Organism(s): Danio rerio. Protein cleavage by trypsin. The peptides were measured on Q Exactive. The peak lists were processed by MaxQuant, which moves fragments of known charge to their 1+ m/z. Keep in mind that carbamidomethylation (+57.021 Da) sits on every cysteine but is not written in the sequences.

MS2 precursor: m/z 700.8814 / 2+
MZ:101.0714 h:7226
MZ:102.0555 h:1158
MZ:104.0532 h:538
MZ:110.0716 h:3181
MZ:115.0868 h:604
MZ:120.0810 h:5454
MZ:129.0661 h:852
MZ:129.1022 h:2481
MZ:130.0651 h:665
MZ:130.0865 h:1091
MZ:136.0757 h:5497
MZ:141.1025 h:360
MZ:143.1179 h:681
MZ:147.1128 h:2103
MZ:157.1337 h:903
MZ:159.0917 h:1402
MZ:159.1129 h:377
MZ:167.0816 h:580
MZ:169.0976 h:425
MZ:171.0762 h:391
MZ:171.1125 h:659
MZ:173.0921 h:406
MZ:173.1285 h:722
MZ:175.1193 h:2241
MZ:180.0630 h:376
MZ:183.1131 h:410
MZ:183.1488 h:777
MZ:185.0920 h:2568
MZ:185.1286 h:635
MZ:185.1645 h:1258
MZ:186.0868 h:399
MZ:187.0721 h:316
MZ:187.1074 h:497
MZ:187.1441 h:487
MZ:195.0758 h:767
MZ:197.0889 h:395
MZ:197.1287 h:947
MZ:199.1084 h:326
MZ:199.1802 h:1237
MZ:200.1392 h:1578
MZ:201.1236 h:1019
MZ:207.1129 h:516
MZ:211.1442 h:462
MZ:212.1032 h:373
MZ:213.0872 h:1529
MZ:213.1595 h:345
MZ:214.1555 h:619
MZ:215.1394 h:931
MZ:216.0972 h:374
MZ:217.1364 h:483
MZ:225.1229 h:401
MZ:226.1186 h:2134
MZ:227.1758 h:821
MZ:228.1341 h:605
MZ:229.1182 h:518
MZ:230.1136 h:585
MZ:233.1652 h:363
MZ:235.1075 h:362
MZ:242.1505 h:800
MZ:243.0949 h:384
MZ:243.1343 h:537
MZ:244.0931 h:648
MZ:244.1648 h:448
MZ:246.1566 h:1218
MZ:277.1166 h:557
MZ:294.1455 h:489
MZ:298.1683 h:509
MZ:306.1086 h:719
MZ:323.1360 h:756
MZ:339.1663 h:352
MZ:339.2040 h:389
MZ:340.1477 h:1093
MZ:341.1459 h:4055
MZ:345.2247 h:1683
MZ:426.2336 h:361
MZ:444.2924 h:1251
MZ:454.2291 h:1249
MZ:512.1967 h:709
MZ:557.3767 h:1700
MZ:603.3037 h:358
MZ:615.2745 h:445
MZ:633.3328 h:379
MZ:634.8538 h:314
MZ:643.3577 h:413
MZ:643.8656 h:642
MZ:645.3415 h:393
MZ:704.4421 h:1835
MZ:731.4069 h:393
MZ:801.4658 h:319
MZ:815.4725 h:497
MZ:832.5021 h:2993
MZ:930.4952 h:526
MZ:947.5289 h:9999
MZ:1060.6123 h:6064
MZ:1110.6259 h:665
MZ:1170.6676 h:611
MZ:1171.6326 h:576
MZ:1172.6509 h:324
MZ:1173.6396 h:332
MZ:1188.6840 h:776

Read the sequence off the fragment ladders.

Charge 2+ and m/z 700.8814 put the neutral mass of the precursor at 1399.748 Da.

Starting from water plus a proton (19.018), the y series reads from the C-terminus:
y1 175.1193: +156.1015 = R
y2 246.1566: +71.0373 = A
y3 345.2247: +99.0681 = V
y4 444.2924: +99.0677 = V
y5 557.3767: +113.0843 = L/I
y6 704.4421: +147.0654 = F
y7 832.5021: +128.0600 = Q
y8 947.5289: +115.0268 = D
y9 1060.6123: +113.0834 = L/I
y10 1188.6840: +128.0717 = Q
Delta mass, final y ion to intact peptide (MH+): 212.07 = a gap (could be D + P, in either order)

b ladder, read from the N-terminal end, beginning with a proton (1.007):
b2 213.0872: +212.0799 = a gap (could be D + P, in either order)
b3 341.1459: +128.0587 = Q
b4 454.2291: +113.0832 = L/I

Reading, N- to C-terminus: [212.0799 Da]QLDQFLVVAR (unresolved stretches are given as masses). L stands for leucine or isoleucine, which have the same mass.

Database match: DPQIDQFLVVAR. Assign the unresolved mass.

212.0799 = DP (calculated 212.080)
Whole peptide: calculated 1399.746 Da, measured 1399.748.

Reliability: very high, 99%
Fragment assignments: y1 at 175.1193; y2 at 246.1566; y3 at 345.2247; y4 at 444.2924; y5 at 557.3767; y6 at 704.4421; y7 at 832.5021; y8 at 947.5289; y9 at 1060.6123; y10 at 1188.6840; b2 at 213.0872; b3 at 341.1459; b4 at 454.2291; y7-NH3 at 815.4725; y8-NH3 at 930.4952; y10-H2O at 1170.6676; y11-NH3++ at 634.8538; b2-H2O at 195.0758; b3-H2O at 323.1360; a2 at 185.0920; a4 at 426.2336; internal VA-CO at 143.1179; internal VA at 171.1125; internal LV-CO at 185.1645; internal ID-CO at 201.1236; internal LV at 213.1595; internal QI-CO at 214.1555; internal DQ-CO at 216.0972; internal PQ at 226.1186; internal ID at 229.1182; internal QI at 242.1505; internal DQ at 244.0931; internal PQI at 339.2040; Imm-Q at 101.0714; Imm-F at 120.0810